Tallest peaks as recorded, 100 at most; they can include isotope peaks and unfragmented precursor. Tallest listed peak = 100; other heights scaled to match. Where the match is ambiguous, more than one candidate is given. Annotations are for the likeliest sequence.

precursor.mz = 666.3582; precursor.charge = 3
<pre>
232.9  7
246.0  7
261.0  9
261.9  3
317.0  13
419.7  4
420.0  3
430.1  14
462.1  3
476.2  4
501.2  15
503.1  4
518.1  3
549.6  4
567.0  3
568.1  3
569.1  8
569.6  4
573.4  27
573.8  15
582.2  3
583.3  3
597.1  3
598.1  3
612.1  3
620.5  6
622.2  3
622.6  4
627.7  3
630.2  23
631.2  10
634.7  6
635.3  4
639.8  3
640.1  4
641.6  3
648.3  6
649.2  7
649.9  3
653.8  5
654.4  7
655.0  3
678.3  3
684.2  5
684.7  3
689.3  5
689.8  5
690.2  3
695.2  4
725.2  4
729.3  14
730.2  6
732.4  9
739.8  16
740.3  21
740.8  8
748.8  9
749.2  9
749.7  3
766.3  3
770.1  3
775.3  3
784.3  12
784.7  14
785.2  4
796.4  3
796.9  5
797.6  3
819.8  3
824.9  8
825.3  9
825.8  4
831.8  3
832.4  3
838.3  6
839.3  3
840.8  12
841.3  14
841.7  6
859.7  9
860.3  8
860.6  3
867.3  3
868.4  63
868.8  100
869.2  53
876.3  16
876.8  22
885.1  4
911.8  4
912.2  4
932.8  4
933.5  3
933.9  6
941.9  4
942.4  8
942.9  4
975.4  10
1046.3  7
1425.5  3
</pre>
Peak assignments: 246.0 -> y2, 317.0 -> y3, 430.1 -> y4, 476.2 -> b10^2+, 501.2 -> y5, 569.1 -> b12^2+, 630.2 -> y6, 631.2 -> y6 13C, 634.7 -> b13^2+, 684.2 -> b14^2+, 725.2 -> b8, 729.3 -> y7, 730.2 -> y7 13C, 739.8 -> b15-H2O^2+, 749.2 -> b15^2+, 784.7 -> b16^2+, 838.3 -> b9, 839.3 -> b9 13C, 841.3 -> b17^2+, 860.3 -> y8, 876.8 -> b18^2+, 911.8 -> b19^2+, 975.4 -> y9, 1046.3 -> y10
Sequence: AGKPDAANLLADMVEAIAAR (prob. 0.90)
Modifications: none | Molecular formula: C85H145N25O28S | Monoisotopic mass: 1996.0412 Da | Bonds covered: 12 of 19

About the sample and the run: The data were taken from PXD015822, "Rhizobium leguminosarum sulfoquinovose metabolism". Sampled organism(s): Rhizobium cf. leguminosarum. Experimental condition: material: whole cell lysate; treatment: sulfoquinovose. Digestion: trypsin. Spectra from LTQ Orbitrap Elite, fragmentation method CID. Fragment tolerance: 0.5 m/z.